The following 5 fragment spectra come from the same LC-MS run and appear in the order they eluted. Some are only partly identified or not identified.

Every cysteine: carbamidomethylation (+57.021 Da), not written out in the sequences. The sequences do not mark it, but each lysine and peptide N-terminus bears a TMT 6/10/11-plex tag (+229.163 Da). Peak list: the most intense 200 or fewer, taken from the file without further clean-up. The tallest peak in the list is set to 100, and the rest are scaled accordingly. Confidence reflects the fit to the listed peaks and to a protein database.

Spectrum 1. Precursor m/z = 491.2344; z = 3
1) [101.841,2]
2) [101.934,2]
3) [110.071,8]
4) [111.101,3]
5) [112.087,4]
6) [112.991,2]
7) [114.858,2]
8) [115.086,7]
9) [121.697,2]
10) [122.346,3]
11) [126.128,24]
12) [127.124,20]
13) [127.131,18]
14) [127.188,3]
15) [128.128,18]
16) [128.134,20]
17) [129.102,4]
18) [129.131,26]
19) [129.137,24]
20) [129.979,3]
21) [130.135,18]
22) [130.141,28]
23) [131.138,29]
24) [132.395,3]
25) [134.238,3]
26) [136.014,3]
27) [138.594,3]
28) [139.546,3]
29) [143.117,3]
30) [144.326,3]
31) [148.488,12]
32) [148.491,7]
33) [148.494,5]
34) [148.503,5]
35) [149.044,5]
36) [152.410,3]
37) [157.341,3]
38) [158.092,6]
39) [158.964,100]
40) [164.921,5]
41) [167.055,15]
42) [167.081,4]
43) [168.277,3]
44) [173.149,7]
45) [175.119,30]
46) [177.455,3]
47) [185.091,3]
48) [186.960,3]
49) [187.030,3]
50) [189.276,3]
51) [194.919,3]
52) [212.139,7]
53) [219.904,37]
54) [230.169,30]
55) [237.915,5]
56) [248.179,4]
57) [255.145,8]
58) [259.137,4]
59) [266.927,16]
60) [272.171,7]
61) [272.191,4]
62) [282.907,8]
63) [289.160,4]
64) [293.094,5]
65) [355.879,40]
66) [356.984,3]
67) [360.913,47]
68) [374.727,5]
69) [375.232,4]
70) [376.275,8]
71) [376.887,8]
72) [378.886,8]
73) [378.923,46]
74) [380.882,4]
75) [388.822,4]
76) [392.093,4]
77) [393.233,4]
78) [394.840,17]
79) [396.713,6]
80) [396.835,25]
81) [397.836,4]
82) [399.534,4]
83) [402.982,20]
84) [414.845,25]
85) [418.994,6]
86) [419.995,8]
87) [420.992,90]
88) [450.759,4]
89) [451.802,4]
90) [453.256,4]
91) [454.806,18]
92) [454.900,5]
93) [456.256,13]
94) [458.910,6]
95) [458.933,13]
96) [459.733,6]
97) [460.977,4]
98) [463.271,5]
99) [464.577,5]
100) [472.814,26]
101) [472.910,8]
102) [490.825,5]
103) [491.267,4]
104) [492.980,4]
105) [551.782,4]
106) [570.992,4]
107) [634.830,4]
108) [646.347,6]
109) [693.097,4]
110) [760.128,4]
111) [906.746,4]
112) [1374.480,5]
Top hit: YRNEGS[+79.9663]PSPR
Est. probability: 90%
Lower-ranked matches: none in contention
Source protein: Zinc finger CCCH domain-containing protein 13 (ZC3H13, Q5T200) | Observed mass: 1470.681 Da
Identified fragments: 175.119 y1, 230.169 whole tag, 131.138 tag reporter, 130.141 tag reporter, 129.131 tag reporter, 126.128 tag reporter, 129.137 tag reporter, 127.124 tag reporter, 128.134 tag reporter, 130.135 tag reporter, 128.128 tag reporter, 127.131 tag reporter, 456.256 y4, 255.145 y2-NH3, 272.171 y2, 646.347 b3-NH3, 459.733 b6-H3PO4++, 396.713 b4++, 158.092 y1-NH3, 393.233 b1, 551.782 b8-H3PO4++, 112.087 R-NH3 immonium

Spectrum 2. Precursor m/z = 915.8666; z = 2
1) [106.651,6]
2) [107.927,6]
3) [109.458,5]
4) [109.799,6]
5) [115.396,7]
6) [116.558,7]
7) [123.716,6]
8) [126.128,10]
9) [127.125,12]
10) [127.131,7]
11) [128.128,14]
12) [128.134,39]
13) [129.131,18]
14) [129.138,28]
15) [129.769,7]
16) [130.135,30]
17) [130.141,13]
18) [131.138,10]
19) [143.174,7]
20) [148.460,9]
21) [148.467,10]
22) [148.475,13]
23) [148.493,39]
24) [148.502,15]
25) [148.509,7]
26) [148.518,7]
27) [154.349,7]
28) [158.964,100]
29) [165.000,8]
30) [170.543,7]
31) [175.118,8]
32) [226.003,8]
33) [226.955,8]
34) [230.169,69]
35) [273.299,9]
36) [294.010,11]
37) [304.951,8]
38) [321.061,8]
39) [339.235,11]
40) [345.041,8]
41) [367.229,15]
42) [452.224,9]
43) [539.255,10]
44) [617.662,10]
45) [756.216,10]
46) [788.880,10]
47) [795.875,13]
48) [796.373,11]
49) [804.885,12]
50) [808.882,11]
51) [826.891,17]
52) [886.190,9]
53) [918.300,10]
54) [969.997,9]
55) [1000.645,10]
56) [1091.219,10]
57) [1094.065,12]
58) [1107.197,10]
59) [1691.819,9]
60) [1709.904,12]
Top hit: HNS[+79.9663]TTSS[+79.9663]TSSGGYR
Est. probability: 5%
Lower-ranked matches: HNS[+79.9663]TTS[+79.9663]STSSGGYR, 5%; HNS[+79.9663]T[+79.9663]TSSTSSGGYR, 5%; HNS[+79.9663]TTSSTS[+79.9663]SGGYR, 5%; anything else, 80%
Too few site-determining ions to place the modification firmly.
Observed mass: 1829.719 Da
Identified fragments, assuming the first: 230.169 whole tag, 128.134 tag reporter, 130.135 tag reporter, 129.138 tag reporter, 129.131 tag reporter, 367.229 b1, 128.128 tag reporter, 130.141 tag reporter, 127.125 tag reporter, 339.235 a1, 131.138 tag reporter, 126.128 tag reporter, 539.255 y5, 452.224 y4, 175.118 y1, 127.131 tag reporter

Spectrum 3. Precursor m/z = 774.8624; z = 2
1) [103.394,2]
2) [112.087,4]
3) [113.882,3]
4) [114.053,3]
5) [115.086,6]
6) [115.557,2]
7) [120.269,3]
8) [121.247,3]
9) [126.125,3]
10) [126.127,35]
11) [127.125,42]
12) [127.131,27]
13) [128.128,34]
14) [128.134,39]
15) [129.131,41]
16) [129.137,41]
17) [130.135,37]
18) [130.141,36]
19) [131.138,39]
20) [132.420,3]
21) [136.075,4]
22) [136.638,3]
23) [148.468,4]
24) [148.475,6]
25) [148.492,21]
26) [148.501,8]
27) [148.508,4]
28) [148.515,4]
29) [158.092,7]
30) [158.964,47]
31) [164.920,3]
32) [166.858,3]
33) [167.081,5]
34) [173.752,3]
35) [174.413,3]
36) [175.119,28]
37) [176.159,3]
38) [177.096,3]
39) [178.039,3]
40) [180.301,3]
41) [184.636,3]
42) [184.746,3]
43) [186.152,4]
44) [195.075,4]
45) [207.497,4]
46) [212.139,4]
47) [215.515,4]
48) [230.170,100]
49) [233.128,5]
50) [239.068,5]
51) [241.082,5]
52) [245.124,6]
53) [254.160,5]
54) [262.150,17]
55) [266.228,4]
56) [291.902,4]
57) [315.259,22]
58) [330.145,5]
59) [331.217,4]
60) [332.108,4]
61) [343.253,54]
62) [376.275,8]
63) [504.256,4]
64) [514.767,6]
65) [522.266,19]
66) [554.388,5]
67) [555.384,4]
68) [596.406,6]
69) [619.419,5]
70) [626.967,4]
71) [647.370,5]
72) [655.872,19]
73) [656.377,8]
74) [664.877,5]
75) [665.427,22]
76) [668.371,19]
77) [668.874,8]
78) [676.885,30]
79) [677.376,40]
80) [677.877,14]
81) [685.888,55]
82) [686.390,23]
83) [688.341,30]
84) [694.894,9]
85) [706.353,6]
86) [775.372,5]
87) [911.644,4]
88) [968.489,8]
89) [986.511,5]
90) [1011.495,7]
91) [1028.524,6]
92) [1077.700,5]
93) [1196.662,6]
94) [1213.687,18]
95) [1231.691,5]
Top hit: LPRS[+79.9663]PS[+79.9663]PYSR
Est. probability: 99%
Lower-ranked matches: none in contention
Source protein: Cyclin-dependent kinase 13 (CDK13, Q14004) | Observed mass: 1547.710 Da
Identified fragments: 230.170 whole tag, 343.253 b1, 127.125 tag reporter, 129.131 tag reporter, 129.137 tag reporter, 131.138 tag reporter, 128.134 tag reporter, 130.135 tag reporter, 130.141 tag reporter, 126.127 tag reporter, 128.128 tag reporter, 688.341 y6-H3PO4, 175.119 y1, 127.131 tag reporter, 665.427 b4-H3PO4, 315.259 a1, 522.266 y4, 262.150 y2, 158.092 y1-NH3, 596.406 b3, 245.124 y2-NH3, 112.087 R-NH3 immonium, 504.256 y4-H2O, 136.075 Y immonium, 126.125 tag reporter

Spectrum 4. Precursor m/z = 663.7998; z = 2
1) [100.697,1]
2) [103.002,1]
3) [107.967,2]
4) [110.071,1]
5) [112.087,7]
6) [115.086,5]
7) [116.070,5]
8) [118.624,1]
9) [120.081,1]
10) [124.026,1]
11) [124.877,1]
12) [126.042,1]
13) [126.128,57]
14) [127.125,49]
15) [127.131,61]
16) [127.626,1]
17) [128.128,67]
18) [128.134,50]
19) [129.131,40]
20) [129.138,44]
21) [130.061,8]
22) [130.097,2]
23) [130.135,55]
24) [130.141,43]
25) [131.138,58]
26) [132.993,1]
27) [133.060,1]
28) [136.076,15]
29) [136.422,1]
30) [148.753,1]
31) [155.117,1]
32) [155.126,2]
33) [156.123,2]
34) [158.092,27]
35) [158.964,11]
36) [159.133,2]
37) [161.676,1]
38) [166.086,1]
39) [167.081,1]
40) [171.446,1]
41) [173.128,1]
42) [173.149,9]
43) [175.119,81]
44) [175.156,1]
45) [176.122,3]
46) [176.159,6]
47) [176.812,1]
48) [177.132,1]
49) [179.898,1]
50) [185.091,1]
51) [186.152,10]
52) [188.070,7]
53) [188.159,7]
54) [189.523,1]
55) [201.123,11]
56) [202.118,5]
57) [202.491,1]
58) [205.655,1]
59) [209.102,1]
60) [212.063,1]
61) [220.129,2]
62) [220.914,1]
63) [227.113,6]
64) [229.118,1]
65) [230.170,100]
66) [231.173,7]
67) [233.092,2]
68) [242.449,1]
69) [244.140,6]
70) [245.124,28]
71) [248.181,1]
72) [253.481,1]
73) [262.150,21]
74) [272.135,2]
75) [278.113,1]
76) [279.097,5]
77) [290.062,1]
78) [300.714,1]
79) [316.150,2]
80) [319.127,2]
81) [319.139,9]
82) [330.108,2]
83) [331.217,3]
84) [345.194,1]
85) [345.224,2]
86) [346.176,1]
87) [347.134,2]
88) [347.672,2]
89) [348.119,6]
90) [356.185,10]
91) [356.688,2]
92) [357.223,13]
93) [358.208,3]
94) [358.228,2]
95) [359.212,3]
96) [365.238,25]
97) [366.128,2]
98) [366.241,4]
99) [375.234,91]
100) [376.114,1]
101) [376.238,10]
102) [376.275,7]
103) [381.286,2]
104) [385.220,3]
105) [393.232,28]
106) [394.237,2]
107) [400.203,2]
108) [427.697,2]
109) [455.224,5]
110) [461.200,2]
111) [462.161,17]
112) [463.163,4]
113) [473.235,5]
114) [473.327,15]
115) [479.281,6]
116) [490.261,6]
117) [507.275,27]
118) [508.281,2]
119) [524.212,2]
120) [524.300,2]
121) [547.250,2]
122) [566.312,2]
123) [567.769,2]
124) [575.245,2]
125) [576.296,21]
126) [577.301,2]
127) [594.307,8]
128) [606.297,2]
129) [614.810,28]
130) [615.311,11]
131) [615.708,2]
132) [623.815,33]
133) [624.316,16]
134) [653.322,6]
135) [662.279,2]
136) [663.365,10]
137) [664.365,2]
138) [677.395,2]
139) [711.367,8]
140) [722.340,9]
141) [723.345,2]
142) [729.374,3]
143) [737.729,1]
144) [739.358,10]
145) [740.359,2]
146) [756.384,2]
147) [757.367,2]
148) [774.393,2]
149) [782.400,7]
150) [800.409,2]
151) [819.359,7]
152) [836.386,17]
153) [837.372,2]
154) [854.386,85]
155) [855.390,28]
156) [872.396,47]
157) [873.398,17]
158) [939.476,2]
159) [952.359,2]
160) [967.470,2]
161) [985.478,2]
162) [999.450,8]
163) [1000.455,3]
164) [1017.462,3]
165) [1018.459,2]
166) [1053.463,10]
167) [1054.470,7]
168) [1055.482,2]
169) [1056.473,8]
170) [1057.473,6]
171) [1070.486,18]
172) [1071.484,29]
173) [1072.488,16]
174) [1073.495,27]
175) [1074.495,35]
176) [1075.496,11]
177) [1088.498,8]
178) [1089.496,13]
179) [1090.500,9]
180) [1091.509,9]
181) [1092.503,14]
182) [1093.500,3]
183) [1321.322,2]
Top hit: YNS[+79.9663]YDISR
Est. probability: 99%
Lower-ranked matches: none in contention
Source protein: DENN domain-containing protein 5B (DENND5B, Q6ZUT9) | Observed mass: 1325.585 Da
Identified fragments: 230.170 whole tag, 375.234 y3, 854.386 b5-H3PO4, 175.119 y1, 128.128 tag reporter, 127.131 tag reporter, 131.138 tag reporter, 126.128 tag reporter, 130.135 tag reporter, 128.134 tag reporter, 127.125 tag reporter, 129.138 tag reporter, 130.141 tag reporter, 129.131 tag reporter, 245.124 y2-NH3, 393.232 b1, 855.390 b5-H3PO4 isotope, 614.810 prec-H3PO4++, 507.275 b2, 158.092 y1-NH3, 365.238 a1, 576.296 b3-H3PO4, 262.150 y2, 836.386 y7-H3PO4, 136.076 Y immonium, 357.223 y3-H2O, 201.123 int IS, 615.311 prec-H3PO4++ isotope, 376.238 y3 isotope, 739.358 b4-H3PO4, 722.340 y6-H3PO4, 112.087 R-NH3 immonium, 231.173 whole tag isotope, 490.261 y4, 653.322 y5, 479.281 a2, 244.140 y2-H2O, 473.235 y4-NH3, 279.097 int YD, 366.241 a1 isotope, 176.122 y1 isotope, 358.208 y3-NH3, 394.237 b1 isotope, 723.345 y6-H3PO4 isotope, 967.470 b6-H3PO4, 577.301 b3-H3PO4 isotope, 316.150 int DIS, 508.281 b2 isotope, 358.228 y3-H2O isotope, 740.359 b4-H3PO4 isotope, 952.359 b5, 173.128 int IS-CO, 229.118 int DI

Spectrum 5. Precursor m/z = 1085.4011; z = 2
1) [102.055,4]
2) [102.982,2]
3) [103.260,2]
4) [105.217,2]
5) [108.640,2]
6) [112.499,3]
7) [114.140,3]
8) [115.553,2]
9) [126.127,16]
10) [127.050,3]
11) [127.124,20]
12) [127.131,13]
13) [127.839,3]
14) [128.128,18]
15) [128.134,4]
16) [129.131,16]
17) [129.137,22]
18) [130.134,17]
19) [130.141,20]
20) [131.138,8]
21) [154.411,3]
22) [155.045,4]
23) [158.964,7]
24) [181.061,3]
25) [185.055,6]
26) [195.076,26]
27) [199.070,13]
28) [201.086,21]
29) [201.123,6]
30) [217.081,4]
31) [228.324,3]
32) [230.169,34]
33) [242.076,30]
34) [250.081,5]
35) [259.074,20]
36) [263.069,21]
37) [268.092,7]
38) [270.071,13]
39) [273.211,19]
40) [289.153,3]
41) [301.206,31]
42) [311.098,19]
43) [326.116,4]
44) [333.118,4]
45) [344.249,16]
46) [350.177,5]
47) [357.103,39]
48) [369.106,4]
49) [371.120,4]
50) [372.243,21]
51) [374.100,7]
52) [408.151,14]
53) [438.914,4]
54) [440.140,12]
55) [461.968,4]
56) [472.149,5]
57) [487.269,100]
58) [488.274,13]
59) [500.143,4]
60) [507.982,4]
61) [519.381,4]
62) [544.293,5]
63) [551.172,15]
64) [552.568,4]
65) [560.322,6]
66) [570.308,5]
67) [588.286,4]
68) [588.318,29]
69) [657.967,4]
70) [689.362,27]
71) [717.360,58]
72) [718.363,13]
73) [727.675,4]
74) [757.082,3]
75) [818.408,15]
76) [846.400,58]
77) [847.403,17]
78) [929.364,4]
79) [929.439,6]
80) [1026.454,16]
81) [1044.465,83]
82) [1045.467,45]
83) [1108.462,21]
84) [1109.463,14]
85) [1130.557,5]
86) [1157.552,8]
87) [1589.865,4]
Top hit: AADTEEM[+15.9949]DIEM[+15.9949]DS[+79.9663]GDEA
Est. probability: 90%
Lower-ranked matches: none in contention
Source protein: Methyl-CpG-binding domain protein 2 (MBD2, Q9UBB5) | Observed mass: 2168.788 Da
Identified fragments: 487.269 b3, 1044.465 b8-CH4SO, 717.360 b5, 846.400 b6, 1045.467 b8-CH4SO isotope, 230.169 whole tag, 301.206 b1, 588.318 b4, 689.362 a5, 129.137 tag reporter, 201.086 y2-H2O, 372.243 b2, 1108.462 b8, 130.141 tag reporter, 127.124 tag reporter, 273.211 a1, 128.128 tag reporter, 130.134 tag reporter, 847.403 b6 isotope, 126.127 tag reporter, 344.249 a2, 129.131 tag reporter, 818.408 a6, 1109.463 b8 isotope, 488.274 b3 isotope, 718.363 b5 isotope, 127.131 tag reporter, 131.138 tag reporter, 1157.552 b9-CH4SO, 560.322 a4, 929.439 b7-CH4SO, 570.308 b4-H2O, 102.055 E immonium, 128.134 tag reporter

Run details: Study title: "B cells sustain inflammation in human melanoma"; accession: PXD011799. The sample originates from Homo sapiens. The study asks how melanoma-secreted factors change tumor-associated and peripheral blood B cells. EBV-immortalized B cells from melanoma patients were cultured in autologous melanoma-conditioned medium or control (mock) medium and profiled by TMT-labelled proteomics and phosphoproteomics alongside RNA-seq. Conditions of this sample: material: EBV-immortalized B cells (peripheral blood and tumor-associated); extract: TiO2 phosphopeptide enrichment; fraction: 9. Enzyme: trypsin. The mass spectrometer used was Orbitrap Fusion Lumos, with HCD as the fragmentation method.